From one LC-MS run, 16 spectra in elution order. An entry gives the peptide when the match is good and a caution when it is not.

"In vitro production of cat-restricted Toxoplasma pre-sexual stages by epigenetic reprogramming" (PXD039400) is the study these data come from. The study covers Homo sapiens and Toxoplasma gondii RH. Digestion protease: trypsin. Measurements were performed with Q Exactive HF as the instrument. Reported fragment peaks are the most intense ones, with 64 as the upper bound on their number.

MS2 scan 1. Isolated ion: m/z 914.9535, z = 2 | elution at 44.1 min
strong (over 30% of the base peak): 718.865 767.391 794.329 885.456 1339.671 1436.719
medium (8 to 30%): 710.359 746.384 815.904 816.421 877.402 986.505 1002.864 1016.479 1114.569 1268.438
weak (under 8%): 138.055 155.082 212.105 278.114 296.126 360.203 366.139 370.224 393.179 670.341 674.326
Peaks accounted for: 1436.72 [y12], 885.46 [y7], 1339.67 [y11], 718.87 [y12^2], 767.39 [y13^2], 986.51 [y8], 1114.57 [y9], 710.36 [y12-17^2], 670.34 [y11^2], 296.13 [b3], 393.18 [b4], 278.11 [b3-18]
Assignment: (-17.03)-QSPPPPQQTPQQTQQR - 0.90
Backbone bonds with an ion: 6 of 15; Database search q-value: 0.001; Stretches of unproven order: Q1-P3, P6-Q7, P10-R16

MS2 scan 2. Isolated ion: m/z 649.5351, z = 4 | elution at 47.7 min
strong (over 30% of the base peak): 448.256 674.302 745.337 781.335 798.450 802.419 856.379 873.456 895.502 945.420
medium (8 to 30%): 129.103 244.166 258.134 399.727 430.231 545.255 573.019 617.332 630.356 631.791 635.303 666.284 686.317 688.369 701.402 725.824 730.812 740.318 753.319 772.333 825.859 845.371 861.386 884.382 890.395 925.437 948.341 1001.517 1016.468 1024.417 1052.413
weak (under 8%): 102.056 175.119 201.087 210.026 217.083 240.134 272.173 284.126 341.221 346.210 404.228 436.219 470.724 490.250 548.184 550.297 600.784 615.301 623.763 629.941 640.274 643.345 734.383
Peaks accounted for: 745.34 [y7], 945.42 [y9], 781.34 [b14-18^2], 674.30 [y6], 856.38 [y8-18], 730.81 [b13-18^2], 244.17 [y2], 666.28 [b12-18^2], 861.39 [b16^2], 1016.47 [y10], 825.86 [b15^2], 545.26 [y5], 430.23 [y4], 129.10 [y1-18], 623.76 [y12^2], 240.13 [b2-18], 284.13 [int. GEP], 102.06 [a1]
Assignment: EKSEEKDSEEASETAAEAEDGEPK - 0.90
Backbone bonds with an ion: 9 of 23; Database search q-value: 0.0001; Stretches of unproven order: E1-S12, E13-T14, G21-E22, P23-K24

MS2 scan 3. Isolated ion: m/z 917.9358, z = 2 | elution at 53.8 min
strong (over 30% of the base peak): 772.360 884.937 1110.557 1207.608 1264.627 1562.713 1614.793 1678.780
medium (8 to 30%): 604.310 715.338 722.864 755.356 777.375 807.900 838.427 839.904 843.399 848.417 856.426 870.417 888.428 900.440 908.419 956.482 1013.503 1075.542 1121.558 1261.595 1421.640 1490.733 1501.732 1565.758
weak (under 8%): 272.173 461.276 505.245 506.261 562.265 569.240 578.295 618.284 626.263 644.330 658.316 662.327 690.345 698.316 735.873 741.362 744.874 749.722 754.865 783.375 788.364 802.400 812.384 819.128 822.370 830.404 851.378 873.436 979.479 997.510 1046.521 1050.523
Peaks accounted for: 1678.78 [y19], 839.90 [y19^2], 1075.54 [y13], 1421.64 [y16], 1261.60 [y15], 848.42 [y10], 777.38 [y9], 690.35 [y8], 830.40 [y10-18], 461.28 [y5]
Assignment: GVGTVC(+57.02)GEGVAASGGDSGIGK - 0.90
Backbone bonds with an ion: 8 of 20; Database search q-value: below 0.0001; Stretches of unproven order: G1-V2, G3-V5, G7-E8, G9-A11, G14-D16, S17-K21

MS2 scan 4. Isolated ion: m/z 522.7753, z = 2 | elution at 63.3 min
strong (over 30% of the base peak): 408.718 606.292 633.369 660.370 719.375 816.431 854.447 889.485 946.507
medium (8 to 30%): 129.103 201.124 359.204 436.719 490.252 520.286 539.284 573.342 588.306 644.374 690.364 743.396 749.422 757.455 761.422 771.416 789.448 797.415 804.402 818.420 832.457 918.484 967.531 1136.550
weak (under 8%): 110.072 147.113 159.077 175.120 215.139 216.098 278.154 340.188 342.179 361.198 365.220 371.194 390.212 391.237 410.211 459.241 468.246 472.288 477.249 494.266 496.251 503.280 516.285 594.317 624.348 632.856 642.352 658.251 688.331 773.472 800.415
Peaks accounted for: 816.43 [y7], 719.38 [y6], 606.29 [y5], 408.72 [y7^2], 539.28 [int. PLEQA], 201.12 [a2], 129.10 [y1-18], 477.25 [y4], 468.25 [int. PLEQ], 147.11 [y1], 459.24 [y4-18], 371.19 [int. LEQ], 278.15 [y2], 340.19 [int. PLE]
Assignment: EVPLEQAMK - 0.99
Backbone bonds with an ion: 6 of 8; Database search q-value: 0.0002; Stretches of unproven order: E1-V2, Q6-A7

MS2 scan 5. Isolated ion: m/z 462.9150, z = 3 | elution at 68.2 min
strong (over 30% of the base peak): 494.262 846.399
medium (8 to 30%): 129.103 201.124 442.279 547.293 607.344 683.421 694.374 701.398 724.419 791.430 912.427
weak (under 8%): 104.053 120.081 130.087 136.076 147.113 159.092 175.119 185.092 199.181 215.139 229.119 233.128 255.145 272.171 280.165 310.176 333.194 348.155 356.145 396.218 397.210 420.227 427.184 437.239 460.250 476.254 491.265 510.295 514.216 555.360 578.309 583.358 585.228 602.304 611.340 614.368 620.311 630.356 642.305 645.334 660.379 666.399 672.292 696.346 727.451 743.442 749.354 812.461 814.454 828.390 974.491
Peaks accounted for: 846.40 [y7], 201.12 [a2], 129.10 [y1-18], 749.35 [y6], 974.49 [y8], 491.27 [y4], 229.12 [b2], 828.39 [y7-18], 620.31 [y5], 427.18 [int. PEEA], 420.23 [y3], 333.19 [y2], 356.15 [int. PEE], 159.09 [W immonium], 147.11 [y1], 514.22 [int. PEEAS], 602.30 [y5-18], 130.09 [y1-17]
Assignment: IDLAKPEEASWK - 0.99
Backbone bonds with an ion: 9 of 11; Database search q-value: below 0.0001; Stretches of unproven order: I1-D2, L3-A4

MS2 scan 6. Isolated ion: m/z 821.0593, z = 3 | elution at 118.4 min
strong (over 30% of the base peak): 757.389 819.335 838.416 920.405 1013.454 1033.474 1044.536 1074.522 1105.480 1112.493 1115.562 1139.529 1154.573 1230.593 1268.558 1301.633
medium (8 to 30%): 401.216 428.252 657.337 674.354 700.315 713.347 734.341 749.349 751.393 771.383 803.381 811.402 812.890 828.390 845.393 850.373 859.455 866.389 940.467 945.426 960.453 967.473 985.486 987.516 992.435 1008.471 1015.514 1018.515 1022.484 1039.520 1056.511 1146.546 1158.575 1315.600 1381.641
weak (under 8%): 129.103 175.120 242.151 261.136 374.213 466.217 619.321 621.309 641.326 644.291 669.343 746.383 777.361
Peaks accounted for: 1033.47 [y9], 819.34 [y7], 920.41 [y8], 1105.48 [b9], 1146.55 [y10], 1315.60 [b11], 945.43 [b8], 771.38 [b13^2], 175.12 [y1], 621.31 [y11-18^2]
Assignment: IEDLKDC(+57.02)AC(+57.02)PLILTPNC(+57.02)GTDR - 0.90
Backbone bonds with an ion: 7 of 20; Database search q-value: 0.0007; Stretches of unproven order: I1-A8, P10-L11, P15-D20

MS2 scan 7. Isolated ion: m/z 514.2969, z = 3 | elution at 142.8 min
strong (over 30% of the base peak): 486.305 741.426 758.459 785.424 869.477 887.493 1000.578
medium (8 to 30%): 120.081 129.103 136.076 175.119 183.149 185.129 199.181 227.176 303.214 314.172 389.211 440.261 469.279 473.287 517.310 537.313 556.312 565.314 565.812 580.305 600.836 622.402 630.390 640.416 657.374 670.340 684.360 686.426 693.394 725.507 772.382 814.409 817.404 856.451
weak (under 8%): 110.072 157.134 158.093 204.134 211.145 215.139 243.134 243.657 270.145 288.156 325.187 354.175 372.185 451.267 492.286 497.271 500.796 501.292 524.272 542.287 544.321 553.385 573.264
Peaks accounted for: 486.31 [y4], 869.48 [y8-17], 175.12 [y1], 686.43 [y6], 469.28 [y4-17], 372.19 [b4], 542.29 [b6], 354.18 [b4-18], 243.66 [y4^2], 158.09 [y1-17]
Assignment: ATQAGILEASIPITR - 0.90
Backbone bonds with an ion: 5 of 14; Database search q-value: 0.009; Stretches of unproven order: A1-A4, G5-I6, L7-A9, S10-I11, P12-T14
Probably mixed in: ILLAELEQLKGQGK/3 at m/z 513.98, with 204.13 [y2], 227.18 [b2], 517.31 [y5], 758.46 [y7], 887.49 [y8], 1000.58 [y9]

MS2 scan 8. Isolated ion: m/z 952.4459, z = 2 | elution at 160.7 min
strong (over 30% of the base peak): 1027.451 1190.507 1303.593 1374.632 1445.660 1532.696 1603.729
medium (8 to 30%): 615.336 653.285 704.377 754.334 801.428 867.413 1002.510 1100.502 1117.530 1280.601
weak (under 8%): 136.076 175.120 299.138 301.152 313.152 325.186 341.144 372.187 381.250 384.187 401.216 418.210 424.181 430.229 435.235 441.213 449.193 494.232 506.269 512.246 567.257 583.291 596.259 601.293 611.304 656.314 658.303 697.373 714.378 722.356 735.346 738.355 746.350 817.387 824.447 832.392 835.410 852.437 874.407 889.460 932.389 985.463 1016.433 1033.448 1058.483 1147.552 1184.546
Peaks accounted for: 1190.51 [y9], 1374.63 [y11], 1303.59 [y10], 1532.70 [y13], 1027.45 [y8], 1445.66 [y12], 1603.73 [y14], 754.33 [y6], 867.41 [y7], 653.29 [y5], 601.29 [b7], 583.29 [b7-18], 512.25 [b6-18], 301.15 [b3], 596.26 [y4], 449.19 [y3], 714.38 [b8], 175.12 [y1], 441.21 [b5-18], 372.19 [b4], 136.08 [Y immonium]
Assignment: TAQASAALYC(+57.02)LTGFC(+57.02)NR - 0.99
Backbone bonds with an ion: 13 of 16; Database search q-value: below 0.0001; Stretches of unproven order: T1-Q3, C15-N16

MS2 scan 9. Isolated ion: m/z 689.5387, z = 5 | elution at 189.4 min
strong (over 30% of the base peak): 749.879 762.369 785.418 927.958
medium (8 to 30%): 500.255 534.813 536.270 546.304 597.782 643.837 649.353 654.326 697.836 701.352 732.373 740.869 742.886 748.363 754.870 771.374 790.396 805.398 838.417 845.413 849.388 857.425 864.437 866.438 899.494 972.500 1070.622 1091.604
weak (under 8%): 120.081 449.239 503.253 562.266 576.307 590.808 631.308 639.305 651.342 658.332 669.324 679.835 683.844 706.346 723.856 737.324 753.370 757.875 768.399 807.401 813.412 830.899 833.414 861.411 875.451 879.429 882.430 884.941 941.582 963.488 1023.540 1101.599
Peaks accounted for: 749.88 [y15^2], 762.37 [b14-18^2], 697.84 [b13^2], 771.37 [b14^2], 649.35 [y7], 899.49 [y9], 740.87 [y15-18^2], 701.35 [y14^2], 643.84 [y13^2], 654.33 [b12^2], 597.78 [b11^2], 536.27 [y6], 805.40 [y16-18^2], 857.43 [b8], 500.26 [y15^3], 1101.60 [y11], 562.27 [b10^2], 120.08 [F immonium], 449.24 [y5], 576.31 [b5]
Assignment: VDTFLSGHEHALSFFQEPDANTTHIISGTGSK - 0.90
Backbone bonds with an ion: 15 of 31; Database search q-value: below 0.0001; Stretches of unproven order: V1-L5, S6-H8, E9-H10, F15-E17, A20-N21, H24-I25, G28-K32

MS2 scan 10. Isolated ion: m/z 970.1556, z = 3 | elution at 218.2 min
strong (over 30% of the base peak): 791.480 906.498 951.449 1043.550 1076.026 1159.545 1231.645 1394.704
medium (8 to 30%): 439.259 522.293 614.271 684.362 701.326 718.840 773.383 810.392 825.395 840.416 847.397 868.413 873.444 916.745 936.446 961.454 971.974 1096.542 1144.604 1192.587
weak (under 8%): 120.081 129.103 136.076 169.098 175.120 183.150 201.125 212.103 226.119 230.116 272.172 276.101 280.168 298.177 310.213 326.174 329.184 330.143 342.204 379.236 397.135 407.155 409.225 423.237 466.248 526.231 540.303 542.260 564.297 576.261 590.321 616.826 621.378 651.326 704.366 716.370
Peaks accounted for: 1394.70 [y12], 1231.65 [y11], 1043.55 [y9], 791.48 [y7], 906.50 [y8], 1144.60 [y10], 522.29 [y4], 175.12 [y1], 423.24 [y3], 136.08 [Y immonium], 621.38 [y5], 564.30 [y10-17^2], 542.26 [b6], 120.08 [F immonium], 169.10 [b2], 329.18 [int. LQS], 201.13 [int. VT]
Assignment: APTGSQDESVTLQSLYSTHDGLVVFTR - 0.90
Backbone bonds with an ion: 12 of 26; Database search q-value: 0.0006; Stretches of unproven order: A1-P2, T3-Q6, D7-L15, G21-L22, F25-T26

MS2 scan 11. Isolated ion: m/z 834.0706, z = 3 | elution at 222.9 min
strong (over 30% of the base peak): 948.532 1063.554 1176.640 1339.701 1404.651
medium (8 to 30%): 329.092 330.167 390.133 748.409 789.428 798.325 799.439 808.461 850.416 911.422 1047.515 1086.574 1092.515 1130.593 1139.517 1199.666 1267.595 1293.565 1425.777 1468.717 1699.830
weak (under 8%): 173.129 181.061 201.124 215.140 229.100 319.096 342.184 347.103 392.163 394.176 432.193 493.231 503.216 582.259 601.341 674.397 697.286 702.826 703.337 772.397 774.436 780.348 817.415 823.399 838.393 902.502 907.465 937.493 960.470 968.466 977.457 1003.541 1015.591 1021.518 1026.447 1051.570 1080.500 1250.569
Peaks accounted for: 1404.65 [y12], 1699.83 [y15], 850.42 [y15^2], 1139.52 [y10], 911.42 [y8], 329.09 [b3-18], 1267.60 [y11], 798.33 [y7], 582.26 [y5], 1250.57 [y11-17], 347.10 [b3], 1026.45 [y9], 702.83 [y12^2], 342.18 [int. LPM], 697.29 [y6], 394.18 [y3], 674.40 [int. PVVHQL]
Assignment: EC(+57.02)GLPMLPVVHQLDITDSTSC(+57.02)K - 0.99
Backbone bonds with an ion: 11 of 21; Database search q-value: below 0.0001; Stretches of unproven order: E1-G3, L4-L7, P8-V10, S18-T19, S20-K22
Probably mixed in: SLEYLDLSFNQIAR/2 at m/z 834.94, with 201.12 [b2], 330.17 [b3], 493.23 [b4], 601.34 [y5], 748.41 [y6], 948.53 [y8], 1063.55 [y9], 1176.64 [y10], 1339.70 [y11]

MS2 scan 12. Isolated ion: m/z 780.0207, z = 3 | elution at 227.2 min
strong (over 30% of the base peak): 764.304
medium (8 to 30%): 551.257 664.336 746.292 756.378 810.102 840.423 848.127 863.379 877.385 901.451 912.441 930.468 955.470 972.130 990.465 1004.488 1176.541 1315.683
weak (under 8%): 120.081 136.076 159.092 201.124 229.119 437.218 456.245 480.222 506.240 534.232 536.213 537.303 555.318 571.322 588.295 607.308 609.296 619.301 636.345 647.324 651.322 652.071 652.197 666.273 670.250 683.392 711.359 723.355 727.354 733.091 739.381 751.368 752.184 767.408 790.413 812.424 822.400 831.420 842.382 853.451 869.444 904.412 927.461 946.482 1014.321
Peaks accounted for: 764.30 [y6], 863.38 [y7], 746.29 [y6-18], 840.42 [b9-18], 201.12 [a2], 480.22 [y8-17^2], 536.21 [y4], 229.12 [b2], 555.32 [b6], 537.30 [b6-18], 456.25 [b5]
Assignment: EVVAGVATMMEDEIVPMDNC(+57.02)K - 0.90
Backbone bonds with an ion: 6 of 20; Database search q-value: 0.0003; Stretches of unproven order: E1-V2, V3-G5, A7-I14, P16-M17, D18-K21
Probably mixed in: ASILWLIGENC(+57.02)ER/2 at m/z 780.90, with 571.32 [b5], 877.39 [y7], 990.47 [y8], 1176.54 [y9]

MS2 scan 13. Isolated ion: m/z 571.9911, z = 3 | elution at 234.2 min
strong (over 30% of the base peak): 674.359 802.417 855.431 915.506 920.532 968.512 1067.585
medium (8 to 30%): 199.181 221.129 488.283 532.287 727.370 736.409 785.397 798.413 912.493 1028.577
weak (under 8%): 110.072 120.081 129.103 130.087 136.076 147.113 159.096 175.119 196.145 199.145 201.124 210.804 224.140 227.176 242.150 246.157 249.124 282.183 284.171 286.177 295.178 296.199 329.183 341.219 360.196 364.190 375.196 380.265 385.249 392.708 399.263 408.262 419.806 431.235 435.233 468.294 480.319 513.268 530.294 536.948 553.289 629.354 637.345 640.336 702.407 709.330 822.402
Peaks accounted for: 855.43 [y9], 968.51 [y10], 1067.59 [y11], 727.37 [y7], 798.41 [y8], 221.13 [a2], 640.34 [y6], 120.08 [F immonium], 249.12 [b2], 468.29 [y4], 530.29 [b5-18], 629.35 [b6-18], 364.19 [y7^2], 431.24 [b4-18], 242.15 [int. LGA], 284.17 [y2], 129.10 [y1-18], 329.18 [int. LGAS], 286.18 [int. SVV], 110.07 [H immonium], 147.11 [y1], 399.26 [int. LSVV], 341.22 [int. VLGA], 130.09 [y1-17]
Assignment: TFLSVVVLGASGDLAHK - 0.99
Backbone bonds with an ion: 10 of 16; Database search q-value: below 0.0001; Stretches of unproven order: T1-F2, L3-V6, G12-D13, L14-A15
Probably mixed in: LLLQWLEAR/2 at m/z 571.34, with 175.12 [y1], 227.18 [b2], 246.16 [y2], 375.20 [y3], 488.28 [y4], 674.36 [y5], 802.42 [y6], 915.51 [y7]

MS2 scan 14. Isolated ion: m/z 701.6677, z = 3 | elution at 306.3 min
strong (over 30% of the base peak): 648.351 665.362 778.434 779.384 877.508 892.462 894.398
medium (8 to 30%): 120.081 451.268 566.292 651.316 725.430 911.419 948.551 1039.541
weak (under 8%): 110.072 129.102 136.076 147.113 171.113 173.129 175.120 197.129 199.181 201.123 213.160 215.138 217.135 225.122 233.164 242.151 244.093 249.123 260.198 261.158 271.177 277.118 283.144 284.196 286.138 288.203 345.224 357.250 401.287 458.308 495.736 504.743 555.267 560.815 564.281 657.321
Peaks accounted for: 892.46 [y7], 779.38 [y6], 648.35 [y5], 1039.54 [y8], 120.08 [F immonium], 175.12 [y1], 401.29 [y3], 288.20 [y2], 271.18 [y2-17], 286.14 [int. DGL]
Assignment: ASTDGLFENEFIMSC(+57.02)LLR - 0.90
Backbone bonds with an ion: 7 of 17; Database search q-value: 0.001; Stretches of unproven order: A1-E10, S14-C15
Probably mixed in: QSTTHLADGPFAVLVDYIR/3 at m/z 701.70, with 451.27 [y3], 566.29 [y4], 665.36 [y5], 877.51 [y7], 911.42 [b9], 948.55 [y8]

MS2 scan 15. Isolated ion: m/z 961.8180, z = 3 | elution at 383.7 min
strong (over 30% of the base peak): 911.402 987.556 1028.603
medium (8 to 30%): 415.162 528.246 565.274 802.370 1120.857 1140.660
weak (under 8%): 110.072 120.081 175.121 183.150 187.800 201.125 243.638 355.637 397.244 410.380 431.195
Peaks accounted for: 987.56 [y9], 911.40 [b8], 565.27 [b5], 431.20 [int. PAFD], 397.24 [int. PSLV], 120.08 [F immonium], 201.13 [y2-17], 110.07 [H immonium]
Assignment: HADQIMNTPAFDELEAIPSLVMEIAK - 0.60

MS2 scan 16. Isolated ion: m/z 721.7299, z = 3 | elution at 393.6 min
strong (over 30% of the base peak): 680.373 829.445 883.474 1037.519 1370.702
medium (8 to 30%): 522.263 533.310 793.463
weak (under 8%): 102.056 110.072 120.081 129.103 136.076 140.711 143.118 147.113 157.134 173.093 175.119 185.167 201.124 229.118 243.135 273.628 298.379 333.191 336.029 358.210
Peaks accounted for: 680.37 [y6], 1370.70 [b12], 1037.52 [y9], 829.45 [b7], 533.31 [y5], 793.46 [y7], 333.19 [y3], 120.08 [F immonium], 201.12 [a2], 358.21 [int. PFL], 175.12 [y1], 243.14 [int. IE], 229.12 [b2], 102.06 [E immonium]
Assignment: DLDKPFLLAIEDIFSITGR - 0.90
Backbone bonds with an ion: 8 of 18; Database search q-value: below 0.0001; Stretches of unproven order: D1-L2, D3-L7, L8-I10, E11-D12, S15-I16, T17-G18